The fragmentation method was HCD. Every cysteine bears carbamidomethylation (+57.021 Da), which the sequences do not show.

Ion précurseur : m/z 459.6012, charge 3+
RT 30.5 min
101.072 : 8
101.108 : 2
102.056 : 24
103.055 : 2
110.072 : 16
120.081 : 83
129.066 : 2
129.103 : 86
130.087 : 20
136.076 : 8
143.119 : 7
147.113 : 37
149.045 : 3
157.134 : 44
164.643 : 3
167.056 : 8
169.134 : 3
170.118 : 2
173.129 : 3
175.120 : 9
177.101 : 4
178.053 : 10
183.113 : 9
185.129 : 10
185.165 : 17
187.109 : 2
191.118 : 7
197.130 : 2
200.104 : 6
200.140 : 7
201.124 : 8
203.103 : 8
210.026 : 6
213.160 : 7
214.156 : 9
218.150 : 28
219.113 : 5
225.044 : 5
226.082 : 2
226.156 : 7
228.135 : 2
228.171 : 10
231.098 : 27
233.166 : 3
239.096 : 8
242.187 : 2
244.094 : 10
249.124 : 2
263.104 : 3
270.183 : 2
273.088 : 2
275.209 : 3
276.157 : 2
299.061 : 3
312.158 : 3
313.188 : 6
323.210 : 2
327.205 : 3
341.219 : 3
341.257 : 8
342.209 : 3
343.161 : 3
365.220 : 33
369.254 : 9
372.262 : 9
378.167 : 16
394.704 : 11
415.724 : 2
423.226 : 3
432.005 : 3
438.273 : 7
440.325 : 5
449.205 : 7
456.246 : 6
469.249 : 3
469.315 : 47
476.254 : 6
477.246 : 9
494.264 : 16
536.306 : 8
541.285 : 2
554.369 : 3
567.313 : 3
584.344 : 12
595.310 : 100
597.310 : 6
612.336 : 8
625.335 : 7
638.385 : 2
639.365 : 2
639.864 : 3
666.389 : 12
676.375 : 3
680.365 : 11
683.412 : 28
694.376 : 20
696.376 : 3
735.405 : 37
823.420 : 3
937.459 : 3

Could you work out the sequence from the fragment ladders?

The precursor's neutral mass is 1375.782 Da, given m/z 459.6012 and charge 3+.

Here is the y series, read from the C-terminus and starting from water plus a proton (19.018):
y1 147.113: +128.095 = K
y2 218.150: +71.037 = A
y3 365.220: +147.070 = F
y4 494.264: +129.044 = E
y5 595.310: +101.046 = T
y6 694.376: +99.066 = V
y7 823.420: +129.044 = E
y8 937.459: +114.039 = N
End of the y ladder to MH+: 439.33 = a gap of unknown composition

For the b series, read from the N-terminus and start from a proton (1.007):
b2 228.171: +227.164 = possibly K + V (order not shown)
b3 341.257: +113.086 = L/I
b4 440.325: +99.068 = V
b5 554.369: +114.044 = N
b6 683.412: +129.043 = E

That gives <gap 227.164>LVNEVTEFAK; these steps do not settle the rest. L = Leu or Ile.

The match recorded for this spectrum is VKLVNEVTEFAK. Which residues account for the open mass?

Gap 227.164 -> VK (227.163)
Whole peptide: calculated 1375.771 Da, measured 1375.782.

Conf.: near certain
Marked peaks:
- immonium K, 101.108
- immonium E, 102.056
- immonium F, 120.081
- y1-H2O, 129.103
- y1-NH3, 130.087
- y1, 147.113
- y3^2+, 183.113
- y2-H2O, 200.140
- y2-NH3, 201.124
- y2, 218.150
- b2, 228.171
- int LVN, 327.205
- b3, 341.257
- b6^2+, 342.209
- int VNE, 343.161
- y3, 365.220
- int TEF, 378.167
- b4, 440.325
- int TEFA, 449.205
- int LVNE, 456.246
- y4-H2O, 476.254
- y4, 494.264
- b5, 554.369
- y5, 595.310
- y11^2+, 639.365
- y11^2+ isotope, 639.864
- b6-NH3, 666.389
- y6-H2O, 676.375
- b6, 683.412
- y6, 694.376
- y7, 823.420
- y8, 937.459